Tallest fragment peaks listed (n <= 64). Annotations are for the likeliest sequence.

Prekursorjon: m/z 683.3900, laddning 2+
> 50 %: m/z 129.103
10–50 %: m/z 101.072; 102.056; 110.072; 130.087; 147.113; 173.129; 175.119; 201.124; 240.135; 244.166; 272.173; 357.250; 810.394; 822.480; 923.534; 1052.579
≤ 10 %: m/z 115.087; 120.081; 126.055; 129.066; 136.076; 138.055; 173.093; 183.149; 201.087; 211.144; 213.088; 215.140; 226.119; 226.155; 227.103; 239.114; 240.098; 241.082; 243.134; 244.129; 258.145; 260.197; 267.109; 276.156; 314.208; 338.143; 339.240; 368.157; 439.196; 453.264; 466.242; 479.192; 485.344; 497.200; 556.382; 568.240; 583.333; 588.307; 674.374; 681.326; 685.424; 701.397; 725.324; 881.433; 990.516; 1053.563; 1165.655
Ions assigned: {"102.056": "imm E", "110.072": "imm H", "129.103": "y1-H2O", "130.087": "y1-NH3", "147.113": "y1", "173.093": "int EA-CO", "173.129": "a2", "183.149": "int PL-CO", "201.087": "int EA", "201.124": "b2", "211.144": "int PL", "215.140": "int IE-CO", "226.155": "int KP", "239.114": "int TH", "243.134": "int IE", "260.197": "y2", "267.109": "int HE", "314.208": "b3", "339.240": "y3-H2O", "357.250": "y3", "368.157": "int ETH", "439.196": "int THEA", "453.264": "y8-H2O^2+", "466.242": "int HEAK", "485.344": "y4", "497.200": "int ETHE", "556.382": "y5", "583.333": "y10^2+", "685.424": "y6", "810.394": "b7", "822.480": "y7", "881.433": "b8", "923.534": "y8", "1052.579": "y9", "1165.655": "y10"}
Assignment: SLIETHEAKPLK (prob. 99%)
Modified residues: none | Chemical formula: C61H104N16O19 | Monoisotopic mass: 1364.7664 Da | Mass error: -0.7 ppm | Organism: Homo sapiens

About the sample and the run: Material from Homo sapiens was analysed. Sample conditions: material: colon mucosa biopsy (sigmoid); clinical group: ulcerative colitis (non-inflamed tissue); method: nanoLC C18, Q Exactive Plus, positive DDA, label-free. Fragmented by HCD.